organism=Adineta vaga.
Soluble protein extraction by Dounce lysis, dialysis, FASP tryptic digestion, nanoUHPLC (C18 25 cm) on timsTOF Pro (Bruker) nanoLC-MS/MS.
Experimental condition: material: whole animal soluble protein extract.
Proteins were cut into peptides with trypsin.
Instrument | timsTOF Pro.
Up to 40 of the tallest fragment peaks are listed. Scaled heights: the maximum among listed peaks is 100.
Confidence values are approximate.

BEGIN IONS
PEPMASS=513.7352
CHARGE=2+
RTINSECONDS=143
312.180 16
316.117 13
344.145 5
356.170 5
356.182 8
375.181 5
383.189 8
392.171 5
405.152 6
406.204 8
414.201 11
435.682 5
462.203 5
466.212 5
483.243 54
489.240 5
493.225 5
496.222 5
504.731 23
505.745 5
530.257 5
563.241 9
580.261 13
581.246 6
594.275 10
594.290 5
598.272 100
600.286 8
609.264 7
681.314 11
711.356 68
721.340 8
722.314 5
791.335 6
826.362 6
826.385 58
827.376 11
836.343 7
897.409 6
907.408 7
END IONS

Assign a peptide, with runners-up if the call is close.
EADLDGNHR, very strong

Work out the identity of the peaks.
312.18 [y2]; 483.24 [y4]; 598.27 [y5]; 711.36 [y6]; 356.18 [y6(2+)]; 826.39 [y7]; 316.12 [b3]; 580.26 [y5-H2O]; 581.25 [y5-NH3]; 504.73 [p-H2O(2+)]; 344.15 [int. DLD]